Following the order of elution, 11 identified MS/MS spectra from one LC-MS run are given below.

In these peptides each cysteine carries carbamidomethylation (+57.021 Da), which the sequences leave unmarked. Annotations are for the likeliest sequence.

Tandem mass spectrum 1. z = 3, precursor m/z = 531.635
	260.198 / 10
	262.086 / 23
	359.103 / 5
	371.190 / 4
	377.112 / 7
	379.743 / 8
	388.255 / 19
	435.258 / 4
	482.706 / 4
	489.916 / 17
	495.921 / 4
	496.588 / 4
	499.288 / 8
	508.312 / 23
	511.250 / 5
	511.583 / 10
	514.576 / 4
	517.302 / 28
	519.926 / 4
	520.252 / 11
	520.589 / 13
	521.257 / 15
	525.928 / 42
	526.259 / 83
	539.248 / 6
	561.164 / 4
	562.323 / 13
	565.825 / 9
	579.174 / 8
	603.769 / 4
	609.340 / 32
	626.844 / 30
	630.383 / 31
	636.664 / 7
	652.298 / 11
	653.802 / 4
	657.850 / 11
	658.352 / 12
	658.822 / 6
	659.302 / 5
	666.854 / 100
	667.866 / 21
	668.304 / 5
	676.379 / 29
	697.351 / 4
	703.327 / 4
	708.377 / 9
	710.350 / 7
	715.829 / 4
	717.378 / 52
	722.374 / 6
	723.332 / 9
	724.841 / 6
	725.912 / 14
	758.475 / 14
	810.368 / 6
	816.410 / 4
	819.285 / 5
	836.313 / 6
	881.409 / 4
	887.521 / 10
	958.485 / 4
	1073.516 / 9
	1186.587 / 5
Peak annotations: 562.323 is y10²⁺, 626.844 is y11²⁺, 676.379 is y12²⁺, 725.912 is y13²⁺, 667.866 is y12-NH3²⁺
Putative IDs:
* AAVVETTGVRPHTVR: highly likely, 90%
Mods: none
Explained intensity: 12%
Organism: Myxococcus xanthus
Order not fixed by the main ion series: T6-R15
Apparently also in the isolation window: CTDSDKEKIEGAIK [z=3] - 260.198 is y2, 262.086 is b2, 377.112 is b3, 388.255 is y4, 517.302 is y5, 579.174 is b5, 630.383 is y6, 758.475 is y7, 836.313 is b7, 887.521 is y8

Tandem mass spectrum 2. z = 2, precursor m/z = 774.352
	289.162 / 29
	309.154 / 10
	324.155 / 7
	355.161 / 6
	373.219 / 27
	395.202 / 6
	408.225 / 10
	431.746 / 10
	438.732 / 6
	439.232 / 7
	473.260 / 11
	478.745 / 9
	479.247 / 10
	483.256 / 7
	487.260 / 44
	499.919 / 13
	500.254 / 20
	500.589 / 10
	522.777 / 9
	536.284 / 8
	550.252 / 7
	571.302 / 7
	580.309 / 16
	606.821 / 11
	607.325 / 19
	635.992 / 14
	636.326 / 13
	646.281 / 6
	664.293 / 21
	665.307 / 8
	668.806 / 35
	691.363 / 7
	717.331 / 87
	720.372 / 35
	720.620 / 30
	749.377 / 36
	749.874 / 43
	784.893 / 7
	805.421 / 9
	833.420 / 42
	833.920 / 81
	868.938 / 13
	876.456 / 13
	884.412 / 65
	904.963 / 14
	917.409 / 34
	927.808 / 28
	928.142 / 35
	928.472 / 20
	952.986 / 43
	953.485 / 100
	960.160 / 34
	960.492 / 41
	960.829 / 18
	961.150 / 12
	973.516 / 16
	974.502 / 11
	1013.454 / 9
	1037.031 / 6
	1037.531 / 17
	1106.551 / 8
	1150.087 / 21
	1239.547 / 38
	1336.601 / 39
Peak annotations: 373.219 is y3, 884.412 is y8, 1013.454 is y9, 1239.547 is y11, 1336.601 is y12, 668.806 is y12²⁺, 717.331 is y13²⁺, 309.154 is b4, 664.293 is b7, 646.281 is b7-H2O, 324.155 is internal PPE, 550.252 is internal PPPEE
Putative IDs:
* GGPPPEEPPSDDPTR: highly likely, 90%
Mods: none
Explained intensity: 25%
Organism: Myxococcus xanthus
Order not fixed by the main ion series: P5-E6, P8-D12, P13-R15

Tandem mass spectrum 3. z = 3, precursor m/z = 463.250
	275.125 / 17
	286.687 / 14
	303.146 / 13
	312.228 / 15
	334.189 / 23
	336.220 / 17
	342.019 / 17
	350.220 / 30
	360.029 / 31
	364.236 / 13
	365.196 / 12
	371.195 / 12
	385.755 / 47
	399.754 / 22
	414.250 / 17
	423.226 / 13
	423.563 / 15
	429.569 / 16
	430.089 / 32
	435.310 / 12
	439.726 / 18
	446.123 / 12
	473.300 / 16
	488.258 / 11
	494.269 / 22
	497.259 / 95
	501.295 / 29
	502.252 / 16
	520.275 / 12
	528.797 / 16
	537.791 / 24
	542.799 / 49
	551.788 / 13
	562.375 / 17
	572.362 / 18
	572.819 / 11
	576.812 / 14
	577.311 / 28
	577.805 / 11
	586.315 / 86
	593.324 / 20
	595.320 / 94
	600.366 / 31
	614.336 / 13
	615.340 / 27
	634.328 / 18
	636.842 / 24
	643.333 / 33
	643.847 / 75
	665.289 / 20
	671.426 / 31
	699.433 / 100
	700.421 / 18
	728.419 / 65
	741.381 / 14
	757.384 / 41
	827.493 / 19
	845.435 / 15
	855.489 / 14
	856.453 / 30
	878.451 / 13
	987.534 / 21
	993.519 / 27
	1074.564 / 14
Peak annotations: 757.384 is y7, 856.453 is y8, 993.519 is y9, 497.259 is y9²⁺, 595.320 is y11²⁺, 643.847 is y12²⁺, 429.569 is y12³⁺, 528.797 is b10²⁺, 593.324 is b11²⁺, 636.842 is b12²⁺, 488.258 is y9-H2O²⁺, 1074.564 is y10-H2O, 537.791 is y10-H2O²⁺, 586.315 is y11-H2O²⁺, 334.189 is internal PVH
Putative IDs:
* TPPVHVTRPAESP: almost certain, 99%
Mods: none
Explained intensity: 35%
Organism: Myxococcus xanthus
Order not fixed by the main ion series: P3-V4, T7-A10

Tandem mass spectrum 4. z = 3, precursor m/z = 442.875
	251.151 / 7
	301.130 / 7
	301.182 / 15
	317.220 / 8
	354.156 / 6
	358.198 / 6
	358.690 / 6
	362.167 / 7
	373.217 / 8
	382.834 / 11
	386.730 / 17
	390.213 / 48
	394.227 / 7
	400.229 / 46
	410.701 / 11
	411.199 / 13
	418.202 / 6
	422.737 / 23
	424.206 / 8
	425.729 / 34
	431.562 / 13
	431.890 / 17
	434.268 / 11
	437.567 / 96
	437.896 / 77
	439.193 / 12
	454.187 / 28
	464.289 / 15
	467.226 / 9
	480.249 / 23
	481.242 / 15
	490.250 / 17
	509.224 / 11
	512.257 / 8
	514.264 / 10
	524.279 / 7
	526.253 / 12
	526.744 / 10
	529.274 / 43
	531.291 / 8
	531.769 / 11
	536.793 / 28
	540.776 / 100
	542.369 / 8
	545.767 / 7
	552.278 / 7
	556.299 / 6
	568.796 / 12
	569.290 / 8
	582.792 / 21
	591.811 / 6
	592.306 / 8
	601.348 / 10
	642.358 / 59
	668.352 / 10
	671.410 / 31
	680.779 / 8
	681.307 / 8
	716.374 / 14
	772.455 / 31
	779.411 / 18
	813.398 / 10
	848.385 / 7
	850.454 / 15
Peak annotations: 400.229 is y4, 529.274 is y5, 642.358 is y6, 779.411 is y7, 390.213 is y7²⁺, 850.454 is y8, 425.729 is y8²⁺, 490.250 is y9²⁺, 540.776 is y10²⁺, 481.242 is y9-H2O²⁺, 531.769 is y10-H2O²⁺, 439.193 is internal TEAH
Putative IDs:
* DMTEAHLEGPAR: almost certain, 99%
Mods: none
Explained intensity: 35%
Organism: Myxococcus xanthus
Order not fixed by the main ion series: D1-M2, G9-R12
Apparently also in the isolation window: QQLDKDHFGIK [z=3] - 317.220 is y3, 464.289 is y4, 601.348 is y5, 716.374 is y6

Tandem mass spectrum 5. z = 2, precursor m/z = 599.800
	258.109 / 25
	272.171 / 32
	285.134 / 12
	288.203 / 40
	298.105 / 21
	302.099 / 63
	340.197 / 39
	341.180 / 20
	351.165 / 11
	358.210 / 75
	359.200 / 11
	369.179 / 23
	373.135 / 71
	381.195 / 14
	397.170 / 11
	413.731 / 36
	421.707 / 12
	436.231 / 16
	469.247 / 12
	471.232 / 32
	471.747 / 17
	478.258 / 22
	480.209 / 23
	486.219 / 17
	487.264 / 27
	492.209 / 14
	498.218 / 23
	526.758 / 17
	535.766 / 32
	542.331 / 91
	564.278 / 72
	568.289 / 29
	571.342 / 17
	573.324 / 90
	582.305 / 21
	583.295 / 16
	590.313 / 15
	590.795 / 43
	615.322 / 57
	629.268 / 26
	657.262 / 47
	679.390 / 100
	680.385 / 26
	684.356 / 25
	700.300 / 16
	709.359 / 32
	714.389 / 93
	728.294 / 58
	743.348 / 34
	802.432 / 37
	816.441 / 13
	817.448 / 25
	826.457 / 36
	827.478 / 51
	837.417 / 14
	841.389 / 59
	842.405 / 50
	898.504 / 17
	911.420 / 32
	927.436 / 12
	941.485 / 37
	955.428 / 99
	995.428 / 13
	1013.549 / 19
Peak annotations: 573.324 is y5, 802.432 is y7, 298.105 is b3, 397.170 is b4, 498.218 is b5, 684.356 is y6-NH3, 535.766 is y10-NH3²⁺, 480.209 is b5-H2O, 369.179 is a4, 590.795 is precursor-H2O²⁺
Putative IDs:
* [Gln->pyro-Glu]-QGEVTQPVETK: highly likely, 90%
Mods: cyclisation to pyroglutamate on the N-terminus
Explained intensity: 15%
Organism: Myxococcus xanthus
Order not fixed by the main ion series: Q1-E3, P7-K11
Apparently also in the isolation window: DADALVQSQPR [z=2] - 272.171 is y2, 302.099 is b3, 373.135 is b4, 486.219 is b5, 487.264 is y4, 615.322 is y5, 714.389 is y6, 827.478 is y7

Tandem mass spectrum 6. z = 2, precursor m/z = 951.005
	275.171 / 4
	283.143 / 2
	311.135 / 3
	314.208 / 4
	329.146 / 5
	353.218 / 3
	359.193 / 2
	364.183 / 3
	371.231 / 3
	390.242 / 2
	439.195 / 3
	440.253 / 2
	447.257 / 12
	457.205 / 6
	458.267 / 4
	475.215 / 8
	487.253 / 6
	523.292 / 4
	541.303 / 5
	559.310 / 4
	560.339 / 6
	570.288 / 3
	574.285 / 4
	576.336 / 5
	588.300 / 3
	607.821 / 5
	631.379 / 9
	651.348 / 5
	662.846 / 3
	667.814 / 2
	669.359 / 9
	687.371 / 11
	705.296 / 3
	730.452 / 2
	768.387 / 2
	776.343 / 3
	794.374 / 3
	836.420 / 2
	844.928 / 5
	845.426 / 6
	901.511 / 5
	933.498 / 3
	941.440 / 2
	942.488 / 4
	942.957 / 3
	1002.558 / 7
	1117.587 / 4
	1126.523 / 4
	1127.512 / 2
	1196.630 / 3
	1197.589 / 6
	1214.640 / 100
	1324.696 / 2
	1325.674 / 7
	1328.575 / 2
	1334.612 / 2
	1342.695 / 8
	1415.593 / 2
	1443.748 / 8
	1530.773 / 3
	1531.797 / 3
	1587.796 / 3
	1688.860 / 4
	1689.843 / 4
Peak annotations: 390.242 is y4, 447.257 is y5, 560.339 is y6, 631.379 is y7, 730.452 is y8, 901.511 is y10, 1002.558 is y11, 1117.587 is y12, 1214.640 is y13, 607.821 is y13²⁺, 1342.695 is y14, 1443.748 is y15, 1530.773 is y16, 1587.796 is y17, 1688.860 is y18, 844.928 is y18²⁺, 314.208 is b3, 371.231 is b4, 458.267 is b5, 559.310 is b6, 687.371 is b7, 1196.630 is y13-H2O, 1324.696 is y14-H2O, 1325.674 is y14-NH3, 662.846 is y14-H2O²⁺, 836.420 is y18-NH3²⁺, 353.218 is b4-H2O, 440.253 is b5-H2O, 541.303 is b6-H2O, 669.359 is b7-H2O, 942.488 is precursor-NH3²⁺, 845.426 is y18²⁺ M+1
Putative IDs:
* LVTGSTQPDTGNVALGGSVK: almost certain, 99%
Mods: none
Explained intensity: 70%
Organism: Myxococcus xanthus
Order not fixed by the main ion series: L1-V2, G11-N12, G17-K20

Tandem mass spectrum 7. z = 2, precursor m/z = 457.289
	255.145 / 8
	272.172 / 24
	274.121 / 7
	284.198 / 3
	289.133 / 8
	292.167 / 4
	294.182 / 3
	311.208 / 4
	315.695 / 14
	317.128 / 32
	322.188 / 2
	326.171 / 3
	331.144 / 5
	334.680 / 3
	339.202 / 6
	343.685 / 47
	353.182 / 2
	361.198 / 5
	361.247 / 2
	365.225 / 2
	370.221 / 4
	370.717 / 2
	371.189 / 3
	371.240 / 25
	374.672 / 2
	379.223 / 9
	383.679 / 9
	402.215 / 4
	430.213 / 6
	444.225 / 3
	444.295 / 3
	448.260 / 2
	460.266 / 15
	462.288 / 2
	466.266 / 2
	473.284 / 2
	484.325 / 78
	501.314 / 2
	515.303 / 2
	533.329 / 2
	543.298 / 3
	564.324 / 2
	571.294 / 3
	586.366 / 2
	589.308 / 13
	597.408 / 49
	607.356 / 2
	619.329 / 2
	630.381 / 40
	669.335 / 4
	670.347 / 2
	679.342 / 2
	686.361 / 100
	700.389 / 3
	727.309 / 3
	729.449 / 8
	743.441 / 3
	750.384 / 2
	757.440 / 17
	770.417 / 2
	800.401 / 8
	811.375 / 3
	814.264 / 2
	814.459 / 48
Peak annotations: 361.247 is y3, 462.288 is y4, 533.329 is y5, 630.381 is y6, 315.695 is y6²⁺, 729.449 is y7, 365.225 is y7²⁺, 284.198 is b3
Putative IDs:
* ALVPATTLK: highly likely, 90%
Mods: none
Explained intensity: 11%
Organism: Myxococcus xanthus
Order not fixed by the main ion series: A1-L2, T7-K9
Apparently also in the isolation window: VGCIIVPR [z=2] - 272.172 is y2, 317.128 is b3, 371.240 is y3, 430.213 is b4, 484.325 is y4, 543.298 is b5, 597.408 is y5, 757.440 is y6, 814.459 is y7

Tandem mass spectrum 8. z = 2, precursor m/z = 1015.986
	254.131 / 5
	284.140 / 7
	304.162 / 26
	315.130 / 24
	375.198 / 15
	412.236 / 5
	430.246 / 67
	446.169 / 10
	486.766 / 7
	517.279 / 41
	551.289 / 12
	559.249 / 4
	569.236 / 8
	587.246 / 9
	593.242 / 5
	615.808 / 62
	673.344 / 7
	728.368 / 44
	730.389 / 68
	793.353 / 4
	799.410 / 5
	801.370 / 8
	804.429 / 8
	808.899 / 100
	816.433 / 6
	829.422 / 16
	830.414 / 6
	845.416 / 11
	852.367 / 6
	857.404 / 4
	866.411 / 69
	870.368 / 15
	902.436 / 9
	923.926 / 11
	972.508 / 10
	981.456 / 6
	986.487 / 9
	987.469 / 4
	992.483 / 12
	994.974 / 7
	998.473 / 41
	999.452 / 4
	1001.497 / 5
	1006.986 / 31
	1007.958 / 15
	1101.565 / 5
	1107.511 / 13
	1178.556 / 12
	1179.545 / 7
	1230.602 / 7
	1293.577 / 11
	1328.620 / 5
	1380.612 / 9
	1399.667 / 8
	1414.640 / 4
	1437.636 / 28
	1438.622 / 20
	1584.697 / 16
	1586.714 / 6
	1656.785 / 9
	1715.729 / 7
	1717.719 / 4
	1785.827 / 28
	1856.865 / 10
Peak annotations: 375.198 is y3, 816.433 is y7, 972.508 is y8, 1101.565 is y9, 551.289 is y9²⁺, 1230.602 is y10, 615.808 is y10²⁺, 808.899 is y14²⁺, 866.411 is y15²⁺, 923.926 is y16²⁺, 801.370 is b8, 1414.640 is b13, 1656.785 is b15, 1785.827 is b16, 1856.865 is b17, 728.368 is y6-NH3, 799.410 is y7-NH3, 1328.620 is y11-NH3, 1399.667 is y12-NH3, 857.404 is y15-H2O²⁺, 1006.986 is precursor-H2O²⁺
Putative IDs:
* LADDSLADEERAQLEEAR: almost certain, 99%
Mods: none
Explained intensity: 43%
Organism: Myxococcus xanthus
Order not fixed by the main ion series: L1-A2, S5-D8, A12-Q13, L14-E15

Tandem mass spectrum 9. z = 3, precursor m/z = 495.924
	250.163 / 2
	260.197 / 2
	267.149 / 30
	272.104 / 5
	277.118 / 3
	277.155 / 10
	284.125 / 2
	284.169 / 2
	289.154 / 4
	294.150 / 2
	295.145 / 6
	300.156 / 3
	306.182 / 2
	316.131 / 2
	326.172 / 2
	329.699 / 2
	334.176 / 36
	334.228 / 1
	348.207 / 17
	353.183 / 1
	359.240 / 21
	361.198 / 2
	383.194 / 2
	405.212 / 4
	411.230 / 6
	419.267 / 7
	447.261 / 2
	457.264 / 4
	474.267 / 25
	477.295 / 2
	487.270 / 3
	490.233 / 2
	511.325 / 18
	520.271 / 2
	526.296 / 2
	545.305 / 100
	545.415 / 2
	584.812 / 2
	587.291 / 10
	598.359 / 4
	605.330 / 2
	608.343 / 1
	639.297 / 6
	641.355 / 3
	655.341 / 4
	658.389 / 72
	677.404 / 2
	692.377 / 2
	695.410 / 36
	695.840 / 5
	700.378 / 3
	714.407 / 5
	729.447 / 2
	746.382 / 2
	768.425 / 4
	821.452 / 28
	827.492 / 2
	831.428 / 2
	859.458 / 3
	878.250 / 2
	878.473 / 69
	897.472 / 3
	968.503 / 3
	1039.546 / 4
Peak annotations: 284.169 is y2, 526.296 is y4, 655.341 is y5, 768.425 is y6, 897.472 is y7, 968.503 is y8, 1039.546 is y9, 520.271 is y9²⁺, 605.330 is y11²⁺, 277.118 is b2, 831.428 is b8, 267.149 is y2-NH3
Putative IDs:
* FEAVAAEIEELHK: highly likely, 90%
Mods: none
Explained intensity: 10%
Organism: Myxococcus xanthus
Order not fixed by the main ion series: F1-E2, A3-V4, E10-L11, H12-K13

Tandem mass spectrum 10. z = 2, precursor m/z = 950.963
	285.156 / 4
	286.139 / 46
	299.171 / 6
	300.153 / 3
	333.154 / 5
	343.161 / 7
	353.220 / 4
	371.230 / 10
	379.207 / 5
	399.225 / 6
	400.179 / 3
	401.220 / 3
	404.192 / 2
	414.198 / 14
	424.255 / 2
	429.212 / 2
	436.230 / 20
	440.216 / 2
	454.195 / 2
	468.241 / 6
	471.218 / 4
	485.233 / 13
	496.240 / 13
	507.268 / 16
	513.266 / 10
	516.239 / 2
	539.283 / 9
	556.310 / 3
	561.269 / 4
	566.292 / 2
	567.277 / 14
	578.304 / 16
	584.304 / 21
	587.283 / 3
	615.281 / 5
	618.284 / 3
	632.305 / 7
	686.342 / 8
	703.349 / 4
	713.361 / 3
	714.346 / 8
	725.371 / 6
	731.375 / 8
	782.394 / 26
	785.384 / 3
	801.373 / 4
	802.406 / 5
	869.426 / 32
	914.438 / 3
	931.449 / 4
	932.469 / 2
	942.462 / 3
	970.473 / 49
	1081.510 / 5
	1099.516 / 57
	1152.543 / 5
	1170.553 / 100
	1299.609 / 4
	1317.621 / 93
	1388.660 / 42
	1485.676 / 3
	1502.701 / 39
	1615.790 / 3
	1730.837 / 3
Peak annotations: 379.207 is y3, 436.230 is y4, 507.268 is y5, 578.304 is y6, 725.371 is y7, 782.394 is y8, 869.426 is y9, 970.473 is y10, 1099.516 is y11, 1170.553 is y12, 1317.621 is y13, 1388.660 is y14, 1502.701 is y15, 1615.790 is y16, 286.139 is b3, 399.225 is b4, 513.266 is b5, 584.304 is b6, 731.375 is b7, 802.406 is b8, 931.449 is b9, 1081.510 is y11-H2O, 1152.543 is y12-H2O, 1299.609 is y13-H2O, 1485.676 is y15-NH3, 496.240 is b5-NH3, 566.292 is b6-H2O, 567.277 is b6-NH3, 713.361 is b7-H2O, 714.346 is b7-NH3, 785.384 is b8-NH3, 371.230 is a4, 556.310 is a6, 299.171 is internal LNA, 300.153 is internal ADL, 333.154 is internal NAF, 343.161 is internal DLN, 404.192 is internal NAFA, 414.198 is internal ADLN
Putative IDs:
* VADLNAFAETSGFAAGFGR: almost certain, 99%
Mods: none
Explained intensity: 87%
Organism: Myxococcus xanthus
Order not fixed by the main ion series: V1-D3, F17-R19

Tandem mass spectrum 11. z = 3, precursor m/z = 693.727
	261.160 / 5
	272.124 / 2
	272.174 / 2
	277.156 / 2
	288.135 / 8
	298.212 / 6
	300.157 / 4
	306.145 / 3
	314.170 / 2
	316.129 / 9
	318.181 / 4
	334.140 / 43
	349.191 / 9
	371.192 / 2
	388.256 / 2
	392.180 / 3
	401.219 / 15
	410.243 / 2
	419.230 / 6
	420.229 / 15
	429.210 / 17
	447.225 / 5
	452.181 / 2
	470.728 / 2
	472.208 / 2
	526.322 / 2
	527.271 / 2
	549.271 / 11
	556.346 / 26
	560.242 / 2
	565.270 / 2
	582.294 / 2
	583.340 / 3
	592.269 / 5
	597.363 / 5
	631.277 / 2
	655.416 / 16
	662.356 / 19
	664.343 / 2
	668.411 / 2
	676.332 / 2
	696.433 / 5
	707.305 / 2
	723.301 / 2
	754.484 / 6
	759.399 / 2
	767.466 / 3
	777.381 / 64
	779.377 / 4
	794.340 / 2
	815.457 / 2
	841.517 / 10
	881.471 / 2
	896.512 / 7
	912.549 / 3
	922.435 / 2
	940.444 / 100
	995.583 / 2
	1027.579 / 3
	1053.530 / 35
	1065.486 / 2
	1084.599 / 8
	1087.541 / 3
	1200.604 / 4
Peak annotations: 388.256 is y3, 556.346 is y5, 655.416 is y6, 754.484 is y7, 841.517 is y8, 912.549 is y9, 1027.579 is y10, 1084.599 is y11, 298.212 is b3, 526.322 is b5, 597.363 is b6, 696.433 is b7, 767.466 is b8, 896.512 is b9, 995.583 is b10, 583.340 is y12-H2O²⁺
Putative IDs:
* LLAVEAVAEVGDASVVPALQK: almost certain, 99%
Mods: none
Explained intensity: 19%
Organism: Myxococcus xanthus
Order not fixed by the main ion series: L1-A3, V4-E5, P17-A18, L19-K21
Apparently also in the isolation window: EGFLYDLEAMAK [z=2] - 334.140 is b3, 349.191 is y3, 420.229 is y4, 447.225 is b4, 549.271 is y5, 662.356 is y6, 777.381 is y7, 940.444 is y8, 1053.530 is y9, 1200.604 is y10

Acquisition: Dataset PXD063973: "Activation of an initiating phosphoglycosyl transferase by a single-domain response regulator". Material from Myxococcus xanthus DK 1622 was analysed. The study asks how the phosphorylated single-domain response regulator EpsW activates exopolysaccharide biosynthesis in Myxococcus xanthus. It compares whole-cell proteomes of an epsW deletion mutant and wild type, and uses MiniTurbo proximity labelling (mTurbo-EpsW versus an sfGFP-mTurbo control) in wild type, difE and difD difG mutant backgrounds to find EpsW interaction partners. Recorded for this sample: strain: DK1622 background; material: cells. For digestion, trypsin was used. Instrument: Orbitrap Exploris 480; fragmentation: HCD.